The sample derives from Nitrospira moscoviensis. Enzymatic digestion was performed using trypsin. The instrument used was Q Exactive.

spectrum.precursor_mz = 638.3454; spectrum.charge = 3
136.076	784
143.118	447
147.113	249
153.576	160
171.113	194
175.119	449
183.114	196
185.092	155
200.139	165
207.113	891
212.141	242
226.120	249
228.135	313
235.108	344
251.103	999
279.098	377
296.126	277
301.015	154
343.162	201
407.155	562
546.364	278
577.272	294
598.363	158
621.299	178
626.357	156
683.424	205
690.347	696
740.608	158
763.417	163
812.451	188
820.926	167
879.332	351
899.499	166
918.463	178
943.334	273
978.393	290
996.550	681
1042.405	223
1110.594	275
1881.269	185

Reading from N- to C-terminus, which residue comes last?
That is lysine (K).

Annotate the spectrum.
147.113,y1
546.364,y5
683.424,y6
899.499,y8
996.550,y9
1110.594,y10
577.272,b5
690.347,b6
212.141,b2-CH4SO
626.357,b6-CH4SO
621.299,int PSEHGL

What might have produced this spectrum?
{"KM[+15.9949]EATLLNPSEHGLTKK": "confident"}

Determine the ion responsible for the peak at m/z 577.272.
m/z 577.272 is labelled b5, which refers to the first 5 residues (KMEAT), charge 1+.

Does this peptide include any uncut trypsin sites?
No cut occurred after K1 and K16, so the count is 2.

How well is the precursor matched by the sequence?
The calculated m/z is 638.3435, so the error is +2.9 ppm.